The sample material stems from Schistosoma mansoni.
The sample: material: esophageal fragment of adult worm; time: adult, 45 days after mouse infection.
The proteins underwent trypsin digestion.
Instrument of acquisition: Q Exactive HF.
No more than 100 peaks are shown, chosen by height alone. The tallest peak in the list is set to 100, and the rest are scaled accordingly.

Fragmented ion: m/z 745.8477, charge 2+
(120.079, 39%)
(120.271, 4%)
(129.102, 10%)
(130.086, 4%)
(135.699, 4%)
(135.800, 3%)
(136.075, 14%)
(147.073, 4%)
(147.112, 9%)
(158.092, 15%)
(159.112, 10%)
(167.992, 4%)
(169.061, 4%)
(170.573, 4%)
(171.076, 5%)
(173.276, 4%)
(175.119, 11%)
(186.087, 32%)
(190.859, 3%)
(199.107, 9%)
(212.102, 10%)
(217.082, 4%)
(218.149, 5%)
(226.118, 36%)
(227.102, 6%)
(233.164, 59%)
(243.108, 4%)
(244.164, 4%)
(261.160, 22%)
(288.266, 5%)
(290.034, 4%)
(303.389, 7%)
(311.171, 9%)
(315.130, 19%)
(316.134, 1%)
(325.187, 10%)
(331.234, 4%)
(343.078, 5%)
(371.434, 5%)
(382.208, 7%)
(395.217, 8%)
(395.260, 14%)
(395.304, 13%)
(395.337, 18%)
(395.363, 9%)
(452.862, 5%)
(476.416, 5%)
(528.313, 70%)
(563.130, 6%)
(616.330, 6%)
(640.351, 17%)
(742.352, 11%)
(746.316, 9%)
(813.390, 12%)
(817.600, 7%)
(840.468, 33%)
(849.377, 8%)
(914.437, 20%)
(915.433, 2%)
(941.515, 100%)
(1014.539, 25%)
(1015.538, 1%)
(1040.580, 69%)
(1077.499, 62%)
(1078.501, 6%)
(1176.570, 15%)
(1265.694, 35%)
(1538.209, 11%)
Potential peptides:
- NAEVYTAYQFER - 0.99
Modified residues: none | Elemental formula: C67H95N17O22 | Calculated monoisotopic mass: 1489.6838 Da | Cleavages seen: 7 of 11 | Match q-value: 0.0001 | Precursor neutral mass: 1489.681 Da | Order taken from the database: N1-A2, Y8-E11
Peak annotations:
  175.119 y(1)
  742.352 y(5)
  813.390 y(6)
  914.437 y(7)
  1077.499 y(8)
  1176.570 y(9)
  186.087 b(2)
  315.130 b(3)
  169.061 b(2)-NH3
  158.092 a(2)
  120.079 imm(F)
  136.075 imm(Y)
  316.134 b(3)+i
  915.433 y(7)+i
  1078.501 y(8)+i